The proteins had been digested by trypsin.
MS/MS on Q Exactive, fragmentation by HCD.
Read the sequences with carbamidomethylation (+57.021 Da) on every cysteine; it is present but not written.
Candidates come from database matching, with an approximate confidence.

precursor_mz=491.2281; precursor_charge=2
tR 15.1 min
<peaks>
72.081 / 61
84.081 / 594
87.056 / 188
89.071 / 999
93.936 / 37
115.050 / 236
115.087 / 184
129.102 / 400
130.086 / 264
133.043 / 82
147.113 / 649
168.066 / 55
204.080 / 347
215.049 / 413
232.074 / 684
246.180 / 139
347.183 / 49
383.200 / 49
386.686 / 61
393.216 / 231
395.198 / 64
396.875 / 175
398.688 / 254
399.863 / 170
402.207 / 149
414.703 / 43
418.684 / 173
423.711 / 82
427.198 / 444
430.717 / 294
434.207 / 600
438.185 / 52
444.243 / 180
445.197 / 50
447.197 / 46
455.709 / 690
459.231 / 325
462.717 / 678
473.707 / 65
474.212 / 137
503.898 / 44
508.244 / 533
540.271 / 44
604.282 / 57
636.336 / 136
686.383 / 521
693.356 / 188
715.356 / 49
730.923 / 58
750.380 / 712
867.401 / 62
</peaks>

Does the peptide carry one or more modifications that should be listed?
Yes. Modification entry: a diglycine remnant of ubiquitin on K3 and oxidation on M5.

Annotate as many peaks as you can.
y1 +K at 147.11; y2 +V at 246.18; y3 +M(ox) at 393.22; y4 +D at 508.24; y5 +K(gg) at 750.38; y6^2+ +C at 455.71; b2 +AC at 232.07; b3 +K(gg) at 474.21; y1-H2O at 129.10; y1-NH3 at 130.09; y4-CH4SO at 444.24; y5-CH4SO at 686.38; y6-CH4SO^2+ at 423.71; y6-NH3^2+ at 447.20; a2 at 204.08; parent-CH4SO^2+ at 459.23; Imm-V at 72.08; Imm-K-NH3 at 84.08; Imm-C(cam) at 133.04

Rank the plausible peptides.
ACK(gg)DM(ox)VK - 99%

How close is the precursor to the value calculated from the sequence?
The theoretical value, m/z 491.2282, yields a relative error of -0.3 ppm.

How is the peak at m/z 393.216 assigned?
The identity of the m/z 393.216 peak is y3: the last 3 residues (MVK), charge 1+.

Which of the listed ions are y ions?
y1, y2, y3, y4, y5 and y6.